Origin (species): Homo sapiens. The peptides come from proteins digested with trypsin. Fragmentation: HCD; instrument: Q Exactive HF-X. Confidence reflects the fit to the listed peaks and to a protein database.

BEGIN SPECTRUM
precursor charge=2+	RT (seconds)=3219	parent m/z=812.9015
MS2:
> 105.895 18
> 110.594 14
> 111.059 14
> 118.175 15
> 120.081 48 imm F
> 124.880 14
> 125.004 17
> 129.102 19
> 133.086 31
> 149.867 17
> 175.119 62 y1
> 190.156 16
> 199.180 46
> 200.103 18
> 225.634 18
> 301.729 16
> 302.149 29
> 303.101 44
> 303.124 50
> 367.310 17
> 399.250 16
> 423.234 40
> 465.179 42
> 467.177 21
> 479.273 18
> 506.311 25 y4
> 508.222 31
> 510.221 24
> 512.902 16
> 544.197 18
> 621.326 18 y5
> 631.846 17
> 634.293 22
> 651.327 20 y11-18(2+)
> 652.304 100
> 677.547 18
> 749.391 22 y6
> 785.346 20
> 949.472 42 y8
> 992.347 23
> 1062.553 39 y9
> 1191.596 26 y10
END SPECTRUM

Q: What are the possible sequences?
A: {"FSAQELAEQDAFLR": "very high, 99%"}

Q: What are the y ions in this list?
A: y1, y4, y5, y6, y8, y9 and y10.

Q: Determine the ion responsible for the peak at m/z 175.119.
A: m/z 175.119: y1, the last residue (R), charge 1+.

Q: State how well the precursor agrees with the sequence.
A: Using the theoretical m/z of 812.9019, one obtains an error of -0.5 ppm.